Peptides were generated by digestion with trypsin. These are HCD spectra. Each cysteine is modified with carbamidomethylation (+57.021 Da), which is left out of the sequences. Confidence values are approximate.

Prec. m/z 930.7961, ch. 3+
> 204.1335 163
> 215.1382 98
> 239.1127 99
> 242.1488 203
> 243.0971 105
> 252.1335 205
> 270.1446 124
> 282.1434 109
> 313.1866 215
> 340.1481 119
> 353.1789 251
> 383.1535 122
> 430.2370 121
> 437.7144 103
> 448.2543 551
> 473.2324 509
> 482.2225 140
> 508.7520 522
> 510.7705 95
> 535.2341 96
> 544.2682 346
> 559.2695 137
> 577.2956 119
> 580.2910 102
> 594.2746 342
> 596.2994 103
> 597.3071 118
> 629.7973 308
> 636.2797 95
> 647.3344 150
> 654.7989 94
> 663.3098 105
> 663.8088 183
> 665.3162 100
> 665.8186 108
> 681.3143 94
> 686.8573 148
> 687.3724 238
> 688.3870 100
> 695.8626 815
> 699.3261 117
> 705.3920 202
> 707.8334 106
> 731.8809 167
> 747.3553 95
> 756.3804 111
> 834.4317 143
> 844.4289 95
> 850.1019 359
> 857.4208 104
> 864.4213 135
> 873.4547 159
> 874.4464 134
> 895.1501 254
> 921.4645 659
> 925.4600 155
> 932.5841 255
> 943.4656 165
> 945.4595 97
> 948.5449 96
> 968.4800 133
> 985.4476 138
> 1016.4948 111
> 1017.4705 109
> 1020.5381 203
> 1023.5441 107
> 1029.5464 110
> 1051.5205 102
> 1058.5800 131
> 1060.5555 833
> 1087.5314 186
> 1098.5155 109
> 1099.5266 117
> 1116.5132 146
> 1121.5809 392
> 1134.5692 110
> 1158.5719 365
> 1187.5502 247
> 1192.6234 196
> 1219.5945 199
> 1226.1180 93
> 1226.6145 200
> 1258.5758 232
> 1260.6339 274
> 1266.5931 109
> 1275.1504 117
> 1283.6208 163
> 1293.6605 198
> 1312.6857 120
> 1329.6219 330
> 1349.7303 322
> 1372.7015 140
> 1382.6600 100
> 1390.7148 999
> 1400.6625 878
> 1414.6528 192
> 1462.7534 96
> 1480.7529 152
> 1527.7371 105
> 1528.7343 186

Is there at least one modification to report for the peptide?
Yes, report acetylation on the N-terminus.

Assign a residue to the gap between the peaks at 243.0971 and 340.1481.
Gap of 97.0510 observed, consistent with residue mass 97.0528 for proline (P).

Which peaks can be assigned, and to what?
204.1335,y2+
448.2543,y4+
577.2956,y5+
705.3920,y6+
834.4317,y7+
921.4645,y8+
1020.5381,y9+
510.7705,y9++
1121.5809,y10+
1192.6234,y11+
1293.6605,y12+
647.3344,y12++
1390.7148,y13+
695.8626,y13++
1226.1180,y24++
850.1019,y25+++
243.0971,b2+
340.1481,b3+
857.4208,b8+
1116.5132,b10+
1187.5502,b11+
594.2746,b11++
1258.5758,b12+
629.7973,b12++
1329.6219,b13+
665.3162,b13++
1400.6625,b14+
1372.7015,y13-H2O+
686.8573,y13-H2O++
1382.6600,b14-H2O+
242.1488,VAA internal
252.1335,APT-H2O internal
270.1446,APT internal
282.1434,PPS internal
313.1866,VAAA internal
665.8186,b13++ isotope
1226.6145,y24++ isotope

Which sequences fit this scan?
(ac)-AEPPSPVHCVAAAAPTATVSEKEPFGK 0.99